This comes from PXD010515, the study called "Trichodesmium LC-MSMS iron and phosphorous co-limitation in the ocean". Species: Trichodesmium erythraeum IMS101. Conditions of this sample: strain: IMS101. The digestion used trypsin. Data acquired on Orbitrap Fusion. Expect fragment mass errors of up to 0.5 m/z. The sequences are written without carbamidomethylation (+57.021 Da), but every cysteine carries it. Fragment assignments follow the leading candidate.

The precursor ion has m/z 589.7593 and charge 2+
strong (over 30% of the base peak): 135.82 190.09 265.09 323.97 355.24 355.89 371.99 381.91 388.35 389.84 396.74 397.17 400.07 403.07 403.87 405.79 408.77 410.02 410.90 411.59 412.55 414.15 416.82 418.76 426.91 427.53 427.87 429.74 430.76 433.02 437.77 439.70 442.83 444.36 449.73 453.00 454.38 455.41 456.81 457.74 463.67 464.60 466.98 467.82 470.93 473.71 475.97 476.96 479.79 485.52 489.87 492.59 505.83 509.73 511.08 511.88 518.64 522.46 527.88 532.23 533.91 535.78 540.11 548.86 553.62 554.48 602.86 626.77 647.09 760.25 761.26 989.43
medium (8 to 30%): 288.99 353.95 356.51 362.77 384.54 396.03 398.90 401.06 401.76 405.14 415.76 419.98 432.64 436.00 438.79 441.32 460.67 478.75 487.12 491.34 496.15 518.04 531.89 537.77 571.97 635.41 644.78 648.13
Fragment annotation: 288.99 [y2], 647.09 [y5], 760.25 [y6], 989.43 [y8], 190.09 [b1], 531.89 [y4 or b4], 648.13 [y5 13C]
Match: [Acetyl]-M[Oxidation]QTLDNENR
Reliability: 0.90
Calculated mass: 1177.5034 Da; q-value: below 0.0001; Protein match: Photosystem antenna protein-like (Tery_2483, Q111Y3); Organism: Trichodesmium erythraeum; Precursor neutral mass: 1177.504 Da; Order taken from the database: Q2-T3, D5-E7, N8-R9